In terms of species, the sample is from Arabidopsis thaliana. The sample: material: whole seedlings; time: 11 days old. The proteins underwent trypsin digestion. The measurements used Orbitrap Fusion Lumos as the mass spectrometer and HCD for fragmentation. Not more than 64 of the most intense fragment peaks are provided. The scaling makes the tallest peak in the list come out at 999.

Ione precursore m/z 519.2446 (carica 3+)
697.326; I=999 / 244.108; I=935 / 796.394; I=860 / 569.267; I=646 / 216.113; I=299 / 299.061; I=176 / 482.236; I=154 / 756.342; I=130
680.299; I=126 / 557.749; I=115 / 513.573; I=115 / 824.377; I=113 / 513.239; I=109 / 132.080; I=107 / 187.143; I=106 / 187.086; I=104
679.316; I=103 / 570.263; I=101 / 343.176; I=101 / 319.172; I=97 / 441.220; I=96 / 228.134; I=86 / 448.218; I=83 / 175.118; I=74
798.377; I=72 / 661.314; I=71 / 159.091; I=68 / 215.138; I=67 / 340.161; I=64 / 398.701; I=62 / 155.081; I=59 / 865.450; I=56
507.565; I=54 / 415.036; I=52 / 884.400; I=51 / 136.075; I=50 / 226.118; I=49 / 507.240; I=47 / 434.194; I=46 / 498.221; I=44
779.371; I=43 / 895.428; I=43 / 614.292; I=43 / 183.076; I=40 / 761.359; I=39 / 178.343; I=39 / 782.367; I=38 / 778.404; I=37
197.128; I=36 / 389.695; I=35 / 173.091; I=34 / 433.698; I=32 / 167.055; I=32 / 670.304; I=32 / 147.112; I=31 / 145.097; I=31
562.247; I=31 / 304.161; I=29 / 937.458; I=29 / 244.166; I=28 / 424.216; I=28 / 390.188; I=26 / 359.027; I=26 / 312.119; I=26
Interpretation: QAELTEQWEHER [99%]
Mass error: +3.7 ppm
Share of listed intensity explained: 16%
Backbone bonds with an ion: 8 of 11
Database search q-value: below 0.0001
Fragment annotation:
159.091 immonium W
175.118 y1
183.076 b2-NH3
304.161 y2
312.119 b3-NH3
424.216 b4-H2O
433.698 y6-H2O++
434.194 y6-NH3++
441.220 y3
498.221 y7-H2O++
513.239 precursor-H2O+++
513.573 precursor-H2O+++ M+1
557.749 y8++
570.263 y4
614.292 y9++
670.304 y10-NH3++
756.342 y5
782.367 b7-H2O
884.400 y6